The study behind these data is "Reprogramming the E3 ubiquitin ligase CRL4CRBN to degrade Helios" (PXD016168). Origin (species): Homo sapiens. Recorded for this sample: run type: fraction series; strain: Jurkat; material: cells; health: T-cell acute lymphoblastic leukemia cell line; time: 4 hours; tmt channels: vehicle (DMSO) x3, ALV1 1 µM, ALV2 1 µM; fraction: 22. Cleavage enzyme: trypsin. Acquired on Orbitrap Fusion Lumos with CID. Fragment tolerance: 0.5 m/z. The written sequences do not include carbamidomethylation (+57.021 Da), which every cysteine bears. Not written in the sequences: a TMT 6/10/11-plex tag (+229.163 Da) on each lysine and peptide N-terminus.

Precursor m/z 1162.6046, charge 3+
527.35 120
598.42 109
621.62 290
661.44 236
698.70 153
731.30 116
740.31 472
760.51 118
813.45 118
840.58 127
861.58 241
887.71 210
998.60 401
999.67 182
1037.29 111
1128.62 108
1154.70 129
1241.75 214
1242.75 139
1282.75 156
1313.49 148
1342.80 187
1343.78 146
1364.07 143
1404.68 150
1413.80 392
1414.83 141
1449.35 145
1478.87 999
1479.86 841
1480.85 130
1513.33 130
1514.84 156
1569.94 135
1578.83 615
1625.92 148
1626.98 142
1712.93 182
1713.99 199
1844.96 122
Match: TPVANQSSNLTATQMSFPVQGVHTVAQTVSR
Match confidence: almost certain
Competing matches: n/a
Mods: only the fixed ones
Calculated mass: 3484.7936 Da
Explained intensity: 81%
Bond coverage: 17 of 30
Protein: AT-rich interactive domain-containing protein 2 (ARID2, Q68CP9)
Position in protein: 653-683
Organism: Homo sapiens
Order taken from the database: T1-V3, N5-Q6, S7-N9, Q14-M15, P18-V19, G21-V22, A26-R31
Peak assignments: 661.44 = y6 | 760.51 = y7 | 861.58 = y8 | 998.60 = y9 | 1154.70 = y11 | 1282.75 = y12 | 1478.87 = y14 | 740.31 = y14 2+ | 1625.92 = y15 | 813.45 = y15 2+ | 1712.93 = y16 | 1037.29 = y19 2+ | 527.35 = b3 | 598.42 = b4 | 840.58 = b6 | 1128.62 = b9 | 1241.75 = b10 | 621.62 = b10 2+ | 1342.80 = b11 | 1413.80 = b12 | 1514.84 = b13 | 887.71 = b15 2+ | 1313.49 = b23 2+ | 1364.07 = b24 2+ | 999.67 = y9 isotope | 1242.75 = b10 isotope | 1343.78 = b11 isotope | 1414.83 = b12 isotope | 1479.86 = y14 isotope | 1626.98 = y15 isotope | 1713.99 = y16 isotope